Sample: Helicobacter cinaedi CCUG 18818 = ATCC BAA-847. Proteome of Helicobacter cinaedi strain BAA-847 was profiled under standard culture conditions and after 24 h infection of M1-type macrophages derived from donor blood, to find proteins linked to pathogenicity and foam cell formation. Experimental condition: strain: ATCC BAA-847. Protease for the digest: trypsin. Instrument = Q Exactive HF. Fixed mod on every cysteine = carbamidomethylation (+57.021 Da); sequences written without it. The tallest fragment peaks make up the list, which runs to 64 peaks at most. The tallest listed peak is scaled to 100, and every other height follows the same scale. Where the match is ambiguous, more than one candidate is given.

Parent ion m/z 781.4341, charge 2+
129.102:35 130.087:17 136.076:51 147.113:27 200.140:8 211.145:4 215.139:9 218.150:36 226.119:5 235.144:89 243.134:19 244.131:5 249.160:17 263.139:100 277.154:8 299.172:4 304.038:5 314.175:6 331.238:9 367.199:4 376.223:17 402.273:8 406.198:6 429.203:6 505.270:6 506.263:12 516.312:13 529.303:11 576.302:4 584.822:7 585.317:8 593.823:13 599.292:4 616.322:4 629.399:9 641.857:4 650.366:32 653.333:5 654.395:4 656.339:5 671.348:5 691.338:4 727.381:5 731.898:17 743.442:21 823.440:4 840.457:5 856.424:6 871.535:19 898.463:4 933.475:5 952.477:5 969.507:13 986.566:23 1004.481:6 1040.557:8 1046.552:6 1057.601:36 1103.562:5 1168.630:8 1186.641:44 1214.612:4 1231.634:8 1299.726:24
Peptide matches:
#1 VYIEADKNLNALAK, 99%
Molecular formula: C70H116N18O22
Error: +1.6 ppm
Explained intensity: 86%
Backbone bonds with an ion: 13 of 13
Measured neutral mass: 1560.854 Da
Order not shown by the fragments: none
Fragment matches: y1-H2O 129.102, y1-NH3 130.087, imm(Y) 136.076, y1 147.113, y2-H2O 200.140, int. IE-CO 215.139, y2 218.150, a2 235.144, int. IE 243.134, int. DK 244.131, int. YI-CO 249.160, b2 263.139, int. YI 277.154, int. LNA 299.172, y3 331.238, b3 376.223, y4 402.273, int. YIE 406.198, b4 505.270, y5 516.312, y10++ 529.303, b5 576.302, y11-H2O++ 584.822, y11-NH3++ 585.317, y11++ 593.823, b11++ 616.322, y6 629.399, y12-NH3++ 641.857, y12++ 650.366, y13++ 731.898, y7 743.442, y8 871.535, b8 933.475, y9 986.566, b9 1046.552, y10 1057.601, y11-H2O 1168.630, y11 1186.641, b11-NH3 1214.612, b11 1231.634, y12 1299.726